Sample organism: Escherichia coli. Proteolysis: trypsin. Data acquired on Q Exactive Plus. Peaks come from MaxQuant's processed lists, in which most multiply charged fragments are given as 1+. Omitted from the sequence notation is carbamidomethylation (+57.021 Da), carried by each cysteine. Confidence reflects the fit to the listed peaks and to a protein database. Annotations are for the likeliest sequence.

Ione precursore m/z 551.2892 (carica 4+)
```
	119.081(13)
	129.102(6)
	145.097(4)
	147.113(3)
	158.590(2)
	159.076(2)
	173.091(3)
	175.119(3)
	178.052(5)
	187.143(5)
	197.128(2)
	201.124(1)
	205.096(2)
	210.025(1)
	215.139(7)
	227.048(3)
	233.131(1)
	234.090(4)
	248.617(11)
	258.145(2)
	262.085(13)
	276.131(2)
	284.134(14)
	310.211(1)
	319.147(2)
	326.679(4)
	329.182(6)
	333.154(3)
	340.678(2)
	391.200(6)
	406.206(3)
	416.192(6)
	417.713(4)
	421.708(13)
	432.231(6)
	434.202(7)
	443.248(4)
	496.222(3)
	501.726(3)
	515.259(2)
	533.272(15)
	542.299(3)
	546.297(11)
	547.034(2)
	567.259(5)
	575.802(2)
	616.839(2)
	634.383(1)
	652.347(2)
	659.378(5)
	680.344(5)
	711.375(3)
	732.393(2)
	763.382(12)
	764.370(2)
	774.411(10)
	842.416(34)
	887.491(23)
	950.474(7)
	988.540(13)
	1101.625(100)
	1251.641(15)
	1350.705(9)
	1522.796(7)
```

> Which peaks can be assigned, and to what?
y1 +K at 147.113, y7 at 764.370, y8++ +V at 432.231, y9 +S at 950.474, y11++ +SL at 575.802, y12 +T at 1251.641, y13 +V at 1350.705, y14++ +A at 711.375, y15 +T at 1522.796, b4 at 496.222, b4++ at 248.617, b5 +A at 567.259, b5++ at 284.134, b6 +L at 680.344, b6++ at 340.678, b7++ +T at 391.200, y1-H2O at 129.102, y2-H2O at 258.145, b7-H2O at 763.382, b8-H2O++ at 417.713, a6 at 652.347, p-NH3++++ at 547.034

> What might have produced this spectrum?
RSHDALTAVTSLSVDKTSGEK (prob. 99%)

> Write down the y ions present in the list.
y1, y7, y8, y9, y11, y12, y13, y14 and y15.

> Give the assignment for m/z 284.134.
The ion b5++ gives the peak at m/z 284.134; it corresponds to the first 5 residues (RSHDA), charge 2+.